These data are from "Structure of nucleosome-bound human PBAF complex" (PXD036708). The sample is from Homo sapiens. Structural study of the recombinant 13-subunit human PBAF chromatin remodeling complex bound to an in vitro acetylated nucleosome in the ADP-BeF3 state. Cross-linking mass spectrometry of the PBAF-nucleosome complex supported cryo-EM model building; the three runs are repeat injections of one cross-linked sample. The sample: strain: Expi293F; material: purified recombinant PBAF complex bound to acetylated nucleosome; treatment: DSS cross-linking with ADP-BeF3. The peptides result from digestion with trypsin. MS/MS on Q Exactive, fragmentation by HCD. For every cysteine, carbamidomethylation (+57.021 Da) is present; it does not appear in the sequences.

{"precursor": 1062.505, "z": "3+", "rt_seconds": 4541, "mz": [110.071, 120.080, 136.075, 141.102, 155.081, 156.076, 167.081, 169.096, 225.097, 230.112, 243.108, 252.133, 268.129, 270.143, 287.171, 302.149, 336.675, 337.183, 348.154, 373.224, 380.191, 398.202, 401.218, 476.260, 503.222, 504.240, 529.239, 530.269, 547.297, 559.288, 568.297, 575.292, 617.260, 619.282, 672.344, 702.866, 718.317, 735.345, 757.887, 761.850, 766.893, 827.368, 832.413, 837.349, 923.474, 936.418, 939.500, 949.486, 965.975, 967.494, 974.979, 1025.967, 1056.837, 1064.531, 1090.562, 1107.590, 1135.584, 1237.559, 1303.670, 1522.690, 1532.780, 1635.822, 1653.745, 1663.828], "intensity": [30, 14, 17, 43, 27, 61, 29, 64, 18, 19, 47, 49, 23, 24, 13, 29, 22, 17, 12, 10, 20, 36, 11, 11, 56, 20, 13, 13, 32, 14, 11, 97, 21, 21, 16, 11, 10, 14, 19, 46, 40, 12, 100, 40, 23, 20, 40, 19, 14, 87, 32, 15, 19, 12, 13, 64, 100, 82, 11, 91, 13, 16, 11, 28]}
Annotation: H immonium at 110.07, F immonium at 120.08, Y immonium at 136.08, internal-AP-28 at 141.10, internal-PG at 155.08, y1 at 156.08, internal-AP at 169.10, y2-18 at 225.10, internal-TQ at 230.11, y2 at 243.11, internal-TPA-18 at 252.13, internal-TPA at 270.14, internal-PGF at 302.15, b6^2 at 336.68, internal-PSY at 348.15, internal-PATQ at 398.20, internal-PGFV at 401.22, y4 at 503.22, internal-PATQM at 529.24, a5 at 547.30, b11-18^2 at 559.29, b11^2 at 568.30, b5 at 575.29, y5 at 617.26, y11^2 at 619.28, b6 at 672.34, b14^2 at 702.87, b15-18^2 at 757.89, y14^2 at 761.85, b15^2 at 766.89, y15^2 at 827.37, b16^2 at 832.41, y7 at 837.35, y8 at 936.42, a9 at 939.50, b9-18 at 949.49, b19-18^2 at 965.98, b9 at 967.49, b19^2 at 974.98, y19^2 at 1025.97, precursor-17^3 at 1056.84, a11 at 1107.59, b11 at 1135.58, y11 at 1237.56, b13 at 1303.67, y14 at 1522.69, b15 at 1532.78, a16 at 1635.82, y15 at 1653.75, b16 at 1663.83
Match: RPSYAPPPTPAPATQMPSTPGFVGYNPYSH
ID confidence: 99%
Chemical formula: C146H209N37O42S; Monoisotopic mass: 3184.5077 Da; Intensity explained: 88%; Cleavages seen: 15 of 29; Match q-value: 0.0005; Species: Homo sapiens; Observed mass: 3184.493 Da; Specificity: one end was not made by the enzyme